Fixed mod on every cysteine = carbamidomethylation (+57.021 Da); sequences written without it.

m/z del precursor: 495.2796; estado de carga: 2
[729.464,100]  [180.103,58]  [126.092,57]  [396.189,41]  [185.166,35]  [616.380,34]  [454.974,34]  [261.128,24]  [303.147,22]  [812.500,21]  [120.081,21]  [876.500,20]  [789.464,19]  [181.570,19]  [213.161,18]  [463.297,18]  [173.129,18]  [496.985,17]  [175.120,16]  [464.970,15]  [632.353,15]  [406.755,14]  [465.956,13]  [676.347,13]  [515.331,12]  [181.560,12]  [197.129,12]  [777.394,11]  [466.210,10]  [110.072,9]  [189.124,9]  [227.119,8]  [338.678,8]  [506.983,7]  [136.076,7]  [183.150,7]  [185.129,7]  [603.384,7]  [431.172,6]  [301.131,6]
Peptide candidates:
#1 LVTCDLLR (0.90)
Modified residues: only the fixed ones; Elemental formula: C42H76N12O13S; Calculated monoisotopic mass: 988.5376 Da; Intensity explained: 13%; Protein's organism: Saccharomyces cerevisiae
Peak labels: 175.12 is y1; 676.35 is y5; 338.68 is y5 2+; 777.39 is y6; 213.16 is b2; 185.17 is a2

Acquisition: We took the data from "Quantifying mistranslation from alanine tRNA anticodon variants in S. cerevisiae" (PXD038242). Taxonomy: Saccharomyces cerevisiae. The study measures how much alanine is wrongly incorporated into yeast proteins when cells express one of 57 alanine tRNAs with altered anticodons. Each strain carries a single-copy plasmid with one tRNA variant under doxycycline induction, and the proteome is analysed by LC-MS/MS to detect substitutions of the codon-specified amino acid by alanine. The digest was prepared with trypsin. Mass spectrometer Orbitrap Eclipse, fragmentation HCD.